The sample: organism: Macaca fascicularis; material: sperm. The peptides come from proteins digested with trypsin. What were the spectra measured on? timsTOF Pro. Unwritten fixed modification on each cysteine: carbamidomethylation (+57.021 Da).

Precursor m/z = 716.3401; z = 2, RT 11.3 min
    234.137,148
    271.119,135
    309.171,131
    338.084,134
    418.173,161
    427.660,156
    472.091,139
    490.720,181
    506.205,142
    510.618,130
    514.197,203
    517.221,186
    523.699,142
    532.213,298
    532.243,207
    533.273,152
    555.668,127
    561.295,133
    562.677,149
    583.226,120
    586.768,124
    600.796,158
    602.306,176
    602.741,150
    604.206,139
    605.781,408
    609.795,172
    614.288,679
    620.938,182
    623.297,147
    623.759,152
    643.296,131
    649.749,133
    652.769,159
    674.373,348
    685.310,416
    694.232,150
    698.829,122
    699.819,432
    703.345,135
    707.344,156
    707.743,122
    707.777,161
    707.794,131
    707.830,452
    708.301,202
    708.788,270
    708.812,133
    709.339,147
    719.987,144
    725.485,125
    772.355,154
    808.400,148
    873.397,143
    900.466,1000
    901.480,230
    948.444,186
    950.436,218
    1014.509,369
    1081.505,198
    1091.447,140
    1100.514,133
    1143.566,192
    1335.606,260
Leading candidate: KCENPELSGLER (0.90)
PTMs: only the fixed ones; Monoisotopic mass: 1430.6824 Da; Mass error: -11.7 ppm; Explained intensity: 27%; Bonds covered: 5 of 11; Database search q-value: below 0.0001; Precursor neutral mass: 1430.666 Da
Assigned peaks: {"900.466": "y(8)", "707.830": "parent-NH3²⁺", "1014.509": "y(9)", "674.373": "y(6)", "532.213": "b(4)", "514.197": "b(4)-H2O", "1143.566": "y(10)", "418.173": "b(3)", "707.344": "parent-H2O²⁺", "271.119": "b(2)-H2O", "561.295": "y(5)", "643.296": "y(11)-H2O²⁺"}